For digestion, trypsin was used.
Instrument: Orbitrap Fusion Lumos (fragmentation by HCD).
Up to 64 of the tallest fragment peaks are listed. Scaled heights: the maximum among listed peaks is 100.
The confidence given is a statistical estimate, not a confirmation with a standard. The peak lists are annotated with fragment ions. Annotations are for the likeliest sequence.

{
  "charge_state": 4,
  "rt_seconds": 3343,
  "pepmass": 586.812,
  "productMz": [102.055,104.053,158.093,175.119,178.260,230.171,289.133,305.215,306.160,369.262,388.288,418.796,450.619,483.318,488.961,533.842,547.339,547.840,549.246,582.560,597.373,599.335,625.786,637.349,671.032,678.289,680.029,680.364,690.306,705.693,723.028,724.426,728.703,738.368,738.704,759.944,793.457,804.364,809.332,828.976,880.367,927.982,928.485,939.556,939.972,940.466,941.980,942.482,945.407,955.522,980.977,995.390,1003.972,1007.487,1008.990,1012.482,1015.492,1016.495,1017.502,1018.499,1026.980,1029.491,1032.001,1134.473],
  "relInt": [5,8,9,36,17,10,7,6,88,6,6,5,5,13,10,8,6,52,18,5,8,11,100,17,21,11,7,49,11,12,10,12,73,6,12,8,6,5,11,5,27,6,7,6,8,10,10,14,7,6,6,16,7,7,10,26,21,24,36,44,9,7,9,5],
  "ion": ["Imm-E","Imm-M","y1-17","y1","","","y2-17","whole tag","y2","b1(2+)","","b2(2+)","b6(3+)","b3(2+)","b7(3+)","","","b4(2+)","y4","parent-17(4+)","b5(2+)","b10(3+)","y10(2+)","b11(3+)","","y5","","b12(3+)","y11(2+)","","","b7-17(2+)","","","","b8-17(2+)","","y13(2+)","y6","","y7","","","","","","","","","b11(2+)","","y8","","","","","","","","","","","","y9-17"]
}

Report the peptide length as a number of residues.
14 residues.

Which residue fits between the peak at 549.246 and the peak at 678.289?
The gap equals 129.043 and corresponds to glutamate (E), which has a residue mass of 129.043.

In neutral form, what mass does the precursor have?
It is 2343.219 Da, since (m/z − 1.00728) × 4 gives that value.

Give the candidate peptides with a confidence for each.
[+304.2071]-K[+304.2071]VEEVRDAMENEMR [99%]